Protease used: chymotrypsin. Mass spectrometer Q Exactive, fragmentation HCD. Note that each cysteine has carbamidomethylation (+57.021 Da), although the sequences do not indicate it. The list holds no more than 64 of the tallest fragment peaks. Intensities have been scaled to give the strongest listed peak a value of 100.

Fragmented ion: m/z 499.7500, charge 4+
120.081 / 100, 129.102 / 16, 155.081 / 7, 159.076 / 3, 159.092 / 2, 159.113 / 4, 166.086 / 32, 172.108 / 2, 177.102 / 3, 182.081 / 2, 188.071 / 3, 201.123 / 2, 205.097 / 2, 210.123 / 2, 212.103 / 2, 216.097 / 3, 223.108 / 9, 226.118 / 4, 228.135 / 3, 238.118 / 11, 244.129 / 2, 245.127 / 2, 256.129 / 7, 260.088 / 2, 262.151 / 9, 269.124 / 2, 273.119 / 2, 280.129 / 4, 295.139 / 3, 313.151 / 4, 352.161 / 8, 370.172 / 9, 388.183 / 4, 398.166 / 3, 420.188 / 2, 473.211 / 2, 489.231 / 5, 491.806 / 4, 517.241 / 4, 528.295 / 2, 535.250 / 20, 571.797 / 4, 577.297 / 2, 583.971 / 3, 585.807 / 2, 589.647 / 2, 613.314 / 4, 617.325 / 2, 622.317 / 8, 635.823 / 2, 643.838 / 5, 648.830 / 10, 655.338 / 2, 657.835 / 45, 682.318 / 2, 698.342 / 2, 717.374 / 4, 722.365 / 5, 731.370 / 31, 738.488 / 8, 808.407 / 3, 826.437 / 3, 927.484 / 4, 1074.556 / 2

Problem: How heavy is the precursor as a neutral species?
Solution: Result 1994.971 Da; calc: (m/z − 1.00728) × 4.

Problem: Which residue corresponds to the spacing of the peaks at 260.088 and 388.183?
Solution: With a residue mass of 128.095, lysine (K) matches the gap of 128.095.

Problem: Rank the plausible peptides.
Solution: SGDKTKKPGAGDTAFPGTGGF
ID confidence: very strong, 99%

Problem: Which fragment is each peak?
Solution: 120.081 (Imm-F) | 155.081 (int PG) | 159.076 (int GT) | 166.086 (y1) | 205.097 (y2-H2O) | 216.097 (int GTG) | 223.108 (y2) | 226.118 (int PGA) | 238.118 (int PGT-H2O) | 244.129 (int DK) | 245.127 (int FP) | 256.129 (int PGT) | 260.088 (b3) | 273.119 (int GTGG) | 280.129 (y3) | 313.151 (int PGTG) | 370.172 (b4-H2O) | 388.183 (b4) | 398.166 (int PGAGD) | 420.188 (y5-H2O) | 489.231 (b5) | 517.241 (y6-H2O) | 535.250 (y6) | 571.797 (b12²⁺) | 613.314 (b13-H2O²⁺) | 617.325 (b6) | 622.317 (b13²⁺) | 648.830 (b14-H2O²⁺) | 657.835 (b14²⁺) | 682.318 (y7) | 722.365 (b15-H2O²⁺) | 731.370 (b15²⁺) | 808.407 (b17²⁺)

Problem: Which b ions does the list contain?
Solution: b3, b4, b5, b6, b12, b13, b14, b15 and b17.

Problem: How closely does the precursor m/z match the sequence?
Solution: +0.6 ppm, based on a calculated m/z of 499.7497.

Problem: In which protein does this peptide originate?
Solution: RNA-binding protein 14 (RBM14, Q96PK6), residues 161 to 181.

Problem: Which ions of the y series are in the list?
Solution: y1, y2, y3, y6 and y7.